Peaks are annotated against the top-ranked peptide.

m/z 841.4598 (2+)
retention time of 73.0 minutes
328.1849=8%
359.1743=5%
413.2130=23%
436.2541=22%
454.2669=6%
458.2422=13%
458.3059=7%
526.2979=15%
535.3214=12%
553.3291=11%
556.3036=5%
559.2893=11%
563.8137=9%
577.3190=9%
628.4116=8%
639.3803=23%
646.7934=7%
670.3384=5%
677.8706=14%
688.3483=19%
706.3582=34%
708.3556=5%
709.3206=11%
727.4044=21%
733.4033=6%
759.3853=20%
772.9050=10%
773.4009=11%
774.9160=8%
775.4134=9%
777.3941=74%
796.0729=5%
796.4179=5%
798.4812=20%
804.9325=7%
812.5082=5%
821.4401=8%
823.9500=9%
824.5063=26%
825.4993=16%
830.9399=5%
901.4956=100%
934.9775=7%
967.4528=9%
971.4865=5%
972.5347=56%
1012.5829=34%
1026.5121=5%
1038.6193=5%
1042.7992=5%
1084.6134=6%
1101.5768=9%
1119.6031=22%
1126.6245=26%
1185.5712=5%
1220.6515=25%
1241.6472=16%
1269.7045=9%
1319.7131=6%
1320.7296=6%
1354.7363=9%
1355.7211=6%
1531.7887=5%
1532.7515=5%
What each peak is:
1012.5829: y8
1126.6245: y9
413.2130: y3
639.3803: y5
727.4044: y12++
1241.6472: y10
526.2979: y4
677.8706: y11++
563.8137: y9++
1269.7045: b11
1354.7363: y11
328.1849: b3
670.3384: b6
1026.5121: b9-NH3
Match: EVVLDNPYILIHEK
P(correct): 99%
Modified residues: none; Chemical formula: C78H124N18O23; Precursor mass error: -2.2 ppm; Share of listed intensity explained: 23%; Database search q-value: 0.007; Measured neutral mass: 1680.905 Da; Cleavage: one end was not made by the enzyme

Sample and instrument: The protein sample was treated with trypsin for digestion. Acquisition details: instrument LTQ Orbitrap Velos, fragmentation CID.